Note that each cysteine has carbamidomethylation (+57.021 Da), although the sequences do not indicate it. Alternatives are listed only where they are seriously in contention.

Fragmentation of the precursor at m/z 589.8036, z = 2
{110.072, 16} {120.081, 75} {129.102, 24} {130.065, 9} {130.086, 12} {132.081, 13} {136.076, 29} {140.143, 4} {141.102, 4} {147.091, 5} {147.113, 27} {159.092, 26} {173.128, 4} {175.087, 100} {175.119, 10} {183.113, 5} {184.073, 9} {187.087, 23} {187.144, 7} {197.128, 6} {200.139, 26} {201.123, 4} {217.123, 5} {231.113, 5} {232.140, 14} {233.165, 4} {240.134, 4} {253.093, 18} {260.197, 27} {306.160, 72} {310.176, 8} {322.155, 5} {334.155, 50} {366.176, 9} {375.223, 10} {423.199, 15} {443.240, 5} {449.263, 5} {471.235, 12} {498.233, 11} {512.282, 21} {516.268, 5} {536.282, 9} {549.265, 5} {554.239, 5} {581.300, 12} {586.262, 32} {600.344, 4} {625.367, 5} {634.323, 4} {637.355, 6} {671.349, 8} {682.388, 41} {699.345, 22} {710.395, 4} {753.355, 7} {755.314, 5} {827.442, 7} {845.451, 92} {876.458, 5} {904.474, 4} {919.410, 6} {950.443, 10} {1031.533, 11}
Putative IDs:
  FWYGIHDIK, probability 0.99
Modifications: none
Elemental formula: C59H79N13O13
Mass error: +0.5 ppm
Bond coverage: 8 of 8
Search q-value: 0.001
Taxon: Phaffia rhodozyma
Observed mass: 1177.593 Da
Cleavage: one end was not made by the enzyme
Stretches of unproven order: none
Annotated peaks: 147.113: y1+, 260.197: y2+, 375.223: y3+, 512.282: y4+, 625.367: y5+, 682.388: y6+, 845.451: y7+, 1031.533: y8+, 516.268: y8++, 334.155: b2+, 554.239: b4+, 919.410: b7+, 129.102: y1-H2O+, 130.086: y1-NH3+, 827.442: y7-H2O+, 306.160: a2+, 253.093: int. HD, 366.176: int. IHD, 423.199: int. GIHD, 471.235: int. YGIH, 110.072: imm. H, 120.081: imm. F, 136.076: imm. Y, 159.092: imm. W

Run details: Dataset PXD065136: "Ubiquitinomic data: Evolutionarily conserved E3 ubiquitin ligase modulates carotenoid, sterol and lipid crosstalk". The material is from Phaffia rhodozyma. Conditions of this sample: strain: CBS 6938; genotype: wild type; material: cells; time: 12 h culture; extract: K-ε-GG ubiquitin remnant peptide enrichment. The sample was digested using trypsin. Fragmentation by HCD; spectra measured on Q Exactive HF-X.